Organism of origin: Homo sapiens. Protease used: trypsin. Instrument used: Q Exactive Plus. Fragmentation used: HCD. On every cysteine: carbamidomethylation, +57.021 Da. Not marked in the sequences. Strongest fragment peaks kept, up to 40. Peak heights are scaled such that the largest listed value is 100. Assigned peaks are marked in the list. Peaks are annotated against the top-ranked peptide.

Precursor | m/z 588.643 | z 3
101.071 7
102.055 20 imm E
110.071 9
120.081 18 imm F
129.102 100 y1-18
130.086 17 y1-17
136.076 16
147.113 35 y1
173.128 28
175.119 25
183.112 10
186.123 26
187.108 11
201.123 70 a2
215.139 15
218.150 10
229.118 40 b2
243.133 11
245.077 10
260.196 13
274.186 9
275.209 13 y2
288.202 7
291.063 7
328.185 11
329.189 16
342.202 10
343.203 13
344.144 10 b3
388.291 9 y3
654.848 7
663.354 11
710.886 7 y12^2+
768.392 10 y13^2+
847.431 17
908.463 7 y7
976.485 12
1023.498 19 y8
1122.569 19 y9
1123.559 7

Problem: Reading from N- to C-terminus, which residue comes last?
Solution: Lysine, written K.

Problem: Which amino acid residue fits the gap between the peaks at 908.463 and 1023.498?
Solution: That is a gap of 115.035, so it matches aspartate (D) (residue mass 115.027).

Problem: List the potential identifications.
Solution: VEDLGKVDFEDEIKK 99%

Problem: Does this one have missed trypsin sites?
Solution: No cut occurred after K6 and K14, so the count is 2.

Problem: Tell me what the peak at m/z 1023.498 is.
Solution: For m/z 1023.498, the assignment is y8: the last 8 residues (DFEDEIKK), charge 1+.